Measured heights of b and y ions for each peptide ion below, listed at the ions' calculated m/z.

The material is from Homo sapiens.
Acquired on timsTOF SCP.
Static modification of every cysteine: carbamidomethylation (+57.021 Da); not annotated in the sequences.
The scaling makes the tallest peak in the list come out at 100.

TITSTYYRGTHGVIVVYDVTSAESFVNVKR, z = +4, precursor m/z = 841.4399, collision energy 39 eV
215.14 | 23 = b2 / 303.21 | 50 = y2 / 316.19 | 51 = b3 / 381.73 | 67 = y6++ / 516.33 | 38 = y4 / 525.29 | 100 = y9++ / 568.81 | 72 = y10++ / 615.39 | 53 = y5 /
619.33 | 49 = y11++ / 641.31 | 44 = b11++ / 668.86 | 64 = y12++ / 669.83 | 18 = b12++ / 719.36 | 81 = b13++ / 762.46 | 39 = y6 / 775.90 | 57 = b14++ / 807.91 | 54 = y14++ /
825.44 | 93 = b15++ / 849.49 | 83 = y7 / 874.97 | 57 = b16++ / 906.98 | 87 = y16++ / 963.52 | 42 = y17++ / 978.54 | 17 = y8 / 1014.02 | 51 = b18++ / 1049.57 | 27 = y9 /
1063.55 | 33 = b19++ / 1114.07 | 30 = b20++ / 1136.61 | 44 = y10

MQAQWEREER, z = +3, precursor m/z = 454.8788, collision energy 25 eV
304.16 | 21 = y2 / 433.20 | 4 = y3 / 452.72 | 30 = y6++ / 516.75 | 44 = y7++ / 552.27 | 100 = y8++ / 589.31 | 22 = y4 / 616.29 | 76 = y9++ / 930.43 | 15 = b7

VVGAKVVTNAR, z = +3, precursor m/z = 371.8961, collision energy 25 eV
256.17 | 65 = b3 / 327.20 | 44 = b4 / 360.20 | 46 = y3 / 455.30 | 87 = b5 / 461.25 | 88 = y4 / 560.32 | 93 = y5 / 659.38 | 75 = y6 / 787.48 | 100 = y7 /
915.54 | 16 = y9